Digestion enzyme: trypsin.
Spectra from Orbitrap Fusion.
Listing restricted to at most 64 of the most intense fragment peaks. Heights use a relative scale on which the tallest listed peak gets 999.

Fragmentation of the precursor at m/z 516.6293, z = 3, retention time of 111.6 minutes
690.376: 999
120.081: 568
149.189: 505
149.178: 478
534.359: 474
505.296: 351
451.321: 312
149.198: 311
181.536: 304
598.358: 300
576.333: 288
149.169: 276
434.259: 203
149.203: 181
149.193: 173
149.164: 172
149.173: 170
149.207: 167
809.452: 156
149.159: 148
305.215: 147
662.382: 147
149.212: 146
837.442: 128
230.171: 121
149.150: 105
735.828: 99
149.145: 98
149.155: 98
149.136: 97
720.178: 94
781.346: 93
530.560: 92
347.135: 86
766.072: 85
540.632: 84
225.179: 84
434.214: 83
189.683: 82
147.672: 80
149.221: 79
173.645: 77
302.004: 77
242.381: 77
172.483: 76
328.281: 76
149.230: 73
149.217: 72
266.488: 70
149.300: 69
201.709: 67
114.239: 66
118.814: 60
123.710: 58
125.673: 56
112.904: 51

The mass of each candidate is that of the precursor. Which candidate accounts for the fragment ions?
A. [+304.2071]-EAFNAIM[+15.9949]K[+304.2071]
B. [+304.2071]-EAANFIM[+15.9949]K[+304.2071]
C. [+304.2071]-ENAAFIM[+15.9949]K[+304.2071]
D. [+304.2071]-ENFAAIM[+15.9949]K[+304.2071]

B
b and y ions with a match: 5 for A, 7 for B, 5 for C and 4 for D.

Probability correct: 0.99
Peak assignments: 120.08 [immonium F] | 305.22 [tag ion] | 434.26 [b1+] | 451.32 [y1+] | 505.30 [b2+] | 534.36 [y2-CH4SO+] | 576.33 [b3+] | 598.36 [y2+] | 662.38 [a4+] | 690.38 [b4+] | 809.45 [a5+] | 837.44 [b5+]